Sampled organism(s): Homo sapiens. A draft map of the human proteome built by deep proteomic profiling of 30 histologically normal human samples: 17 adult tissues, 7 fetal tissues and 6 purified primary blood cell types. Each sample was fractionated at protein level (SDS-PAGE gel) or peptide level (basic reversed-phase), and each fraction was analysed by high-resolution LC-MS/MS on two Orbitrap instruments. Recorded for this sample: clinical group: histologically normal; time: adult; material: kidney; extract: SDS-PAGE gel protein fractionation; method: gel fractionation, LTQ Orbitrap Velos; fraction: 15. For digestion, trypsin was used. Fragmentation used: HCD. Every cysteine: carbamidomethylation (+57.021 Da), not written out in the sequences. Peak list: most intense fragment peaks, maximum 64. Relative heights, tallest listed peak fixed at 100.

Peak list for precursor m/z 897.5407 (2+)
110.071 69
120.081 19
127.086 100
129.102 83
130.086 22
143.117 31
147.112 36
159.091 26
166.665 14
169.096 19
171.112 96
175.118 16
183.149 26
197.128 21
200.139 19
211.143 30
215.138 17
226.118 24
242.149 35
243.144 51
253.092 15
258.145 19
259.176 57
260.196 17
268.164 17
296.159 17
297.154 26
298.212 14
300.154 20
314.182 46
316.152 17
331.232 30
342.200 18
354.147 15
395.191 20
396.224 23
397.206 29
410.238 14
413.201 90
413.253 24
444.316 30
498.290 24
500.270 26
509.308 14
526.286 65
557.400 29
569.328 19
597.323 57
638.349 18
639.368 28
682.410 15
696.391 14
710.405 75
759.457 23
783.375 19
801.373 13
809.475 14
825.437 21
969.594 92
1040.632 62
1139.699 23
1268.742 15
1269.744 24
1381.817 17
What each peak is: {"y1+ +K": 147.112, "y2+ +I": 260.196, "y3+ +A": 331.232, "y4+ +I": 444.316, "y5+ +I": 557.400, "y7+ +SD": 759.457, "y9+ +PI": 969.594, "y10+ +A": 1040.632, "y11+ +V": 1139.699, "y12+ +E": 1268.742, "y13+ +L": 1381.817, "b2+ +VA": 171.112, "b3+ +A": 242.149, "b4+ +K(carb)": 413.253, "y1-H2O+": 129.102, "y1-NH3+": 130.086, "y13-H2O++": 682.410, "b4-NH3+": 396.224, "b5-NH3+": 509.308, "b6-NH3+": 638.349, "a2+": 143.117, "int(VAP)": 268.164, "int(IIA)": 298.212, "int(EVA)": 300.154, "int(AAK(carb))": 314.182, "int(ISD)": 316.152, "int(LEV)": 342.200, "int(EVAP)": 397.206, "int(PISD)": 413.201, "int(PISDI)": 526.286, "int(PISDII)": 639.368}
Possible identities:
1. VAAK(carb)LEVAPISDIIAIK (very likely)
PTMs: carbamylation on K4
Calculated monoisotopic mass: 1793.0662 Da
Protein match: Electron transfer flavoprotein subunit alpha, mitochondrial (ETFA, P13804)
Measured neutral mass: 1793.067 Da
Stretches of unproven order: V1-A2, P9-I10, S11-D12